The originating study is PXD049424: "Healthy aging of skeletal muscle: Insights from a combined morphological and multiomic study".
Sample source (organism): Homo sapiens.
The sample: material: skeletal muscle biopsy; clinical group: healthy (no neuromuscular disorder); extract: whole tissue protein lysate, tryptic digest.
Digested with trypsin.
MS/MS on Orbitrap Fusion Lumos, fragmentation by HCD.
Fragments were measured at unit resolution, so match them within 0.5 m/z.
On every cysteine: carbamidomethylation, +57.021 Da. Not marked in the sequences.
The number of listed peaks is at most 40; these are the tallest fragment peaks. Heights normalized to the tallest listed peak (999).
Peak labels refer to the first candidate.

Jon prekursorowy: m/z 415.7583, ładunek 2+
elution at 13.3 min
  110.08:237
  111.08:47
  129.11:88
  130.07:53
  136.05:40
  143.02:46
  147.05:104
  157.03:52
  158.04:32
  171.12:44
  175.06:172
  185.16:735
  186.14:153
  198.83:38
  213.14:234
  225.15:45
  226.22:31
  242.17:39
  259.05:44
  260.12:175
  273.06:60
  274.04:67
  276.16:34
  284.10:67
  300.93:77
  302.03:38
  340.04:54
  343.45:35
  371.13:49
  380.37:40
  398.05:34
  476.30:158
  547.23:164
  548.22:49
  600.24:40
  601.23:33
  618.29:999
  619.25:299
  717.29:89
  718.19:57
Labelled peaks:
y1 +R	175.06
y2 +T	276.16
y4 +TV	476.30
y5 +A	547.23
y6 +A	618.29
y7 +V	717.29
b2 +LV	213.14
b3 +A	284.10
y1-H2O	157.03
y2-NH3	259.05
y6-H2O	600.24
a2	185.16
y5 13C	548.22
y6 13C	619.25
Possible sequences:
  LVAATVTR 0.99
Modifications: none | Share of listed intensity explained: 65% | Bond coverage: 6 of 7 | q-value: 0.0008 | Source protein: Obscurin (OBSCN, Q5VST9) | Protein positions: 855-862 | Taxon: Homo sapiens